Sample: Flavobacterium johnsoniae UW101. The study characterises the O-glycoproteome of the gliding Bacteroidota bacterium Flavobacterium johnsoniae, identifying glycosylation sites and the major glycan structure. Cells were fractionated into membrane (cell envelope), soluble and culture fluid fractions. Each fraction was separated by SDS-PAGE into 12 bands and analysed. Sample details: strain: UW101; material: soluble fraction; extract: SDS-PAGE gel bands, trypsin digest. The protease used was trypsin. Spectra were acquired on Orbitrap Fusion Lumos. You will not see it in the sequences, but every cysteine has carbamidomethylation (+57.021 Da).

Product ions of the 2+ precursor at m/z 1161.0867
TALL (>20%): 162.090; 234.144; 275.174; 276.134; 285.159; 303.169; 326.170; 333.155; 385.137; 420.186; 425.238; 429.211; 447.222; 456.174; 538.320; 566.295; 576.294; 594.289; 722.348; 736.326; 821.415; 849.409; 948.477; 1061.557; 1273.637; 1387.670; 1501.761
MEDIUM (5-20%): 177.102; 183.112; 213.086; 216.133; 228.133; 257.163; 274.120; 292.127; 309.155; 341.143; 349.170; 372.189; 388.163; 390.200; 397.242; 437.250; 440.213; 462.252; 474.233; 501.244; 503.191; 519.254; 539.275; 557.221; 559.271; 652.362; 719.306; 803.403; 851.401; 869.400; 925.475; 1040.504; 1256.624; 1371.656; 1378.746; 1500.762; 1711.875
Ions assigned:
ion	m/z
a1	162.09
internal PD	213.09
y2-18	216.13
internal QV	228.13
y2	234.14
internal IC	274.12
a2	275.17
internal FQ	276.13
b2-18	285.16
internal SGF	292.13
b2	303.17
internal PDL	326.17
internal GFQ	333.16
y3	349.17
b3-18	372.19
internal ICN	388.16
b3	390.20
internal SGFQ	420.19
internal PDLV	425.24
b4-18	429.21
internal LNPD	440.21
b4	447.22
y4	462.25
internal ICNL	501.24
internal CNLD	503.19
internal PDLVI	538.32
y5-17	559.27
a5	566.30
y5	576.29
b5	594.29
y6-17	719.31
b6	722.35
y6	736.33
b7-18	803.40
b7	821.42
y7	849.41
y8	948.48
y9	1061.56
y11-17	1256.62
y11	1273.64
y12	1387.67
y13	1500.76
Matches: {"(ac)-FISGFQVLNPDLVICNLDSK": "probable"}
Elemental formula: C105H165N25O32S
Error: -8.0 ppm
Intensity explained: 81%
Bond coverage: 16 of 19
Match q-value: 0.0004
Source protein: DNA-directed RNA polymerase subunit alpha (rpoA, A5FN15)
Taxon: Flavobacterium johnsoniae
Order taken from the database: F1-I2, P10-D11, S19-K20